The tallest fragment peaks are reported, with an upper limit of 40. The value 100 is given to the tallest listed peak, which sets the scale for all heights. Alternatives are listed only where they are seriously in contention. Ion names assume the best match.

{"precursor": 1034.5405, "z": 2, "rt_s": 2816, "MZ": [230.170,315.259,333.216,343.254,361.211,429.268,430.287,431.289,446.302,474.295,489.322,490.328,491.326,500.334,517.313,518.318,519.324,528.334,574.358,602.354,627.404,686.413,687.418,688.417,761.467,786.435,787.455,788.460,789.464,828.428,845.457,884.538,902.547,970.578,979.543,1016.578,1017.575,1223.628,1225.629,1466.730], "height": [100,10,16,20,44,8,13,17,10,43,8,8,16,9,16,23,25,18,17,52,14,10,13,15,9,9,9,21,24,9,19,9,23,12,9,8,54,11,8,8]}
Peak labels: 230.170 -> tag ion, 333.216 -> a1, 361.211 -> b1, 446.302 -> a2, 474.295 -> b2, 574.358 -> a3, 602.354 -> b3, 786.435 -> b5, 828.428 -> y5-NH3, 845.457 -> y5, 1223.628 -> b10, 1225.629 -> y9, 1466.730 -> y12
First choice: (+229.16)-MLQPSGPPADK(+229.16)PEEN
Posterior probability: 90%
Next best: -
Modifications: a TMT 6/10/11-plex tag on the N-terminus and a TMT 6/10/11-plex tag on K11 | Elemental formula: C84[13C]8H148N20[15N]2O29S | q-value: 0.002 | Source protein: Splicing factor 3B subunit 5 (Sf3b5, Q923D4) | Position in protein: 72-86 | Species: Mus musculus | Neutral mass: 2067.066 Da | Residues the ladder does not order: P4-S5, P7-D10, K11-N15

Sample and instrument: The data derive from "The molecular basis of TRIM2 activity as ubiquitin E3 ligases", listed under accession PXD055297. Species listed for the study: Homo sapiens and Mus musculus. Proteins were subjected to digestion with trypsin. Which fragmentation method? HCD.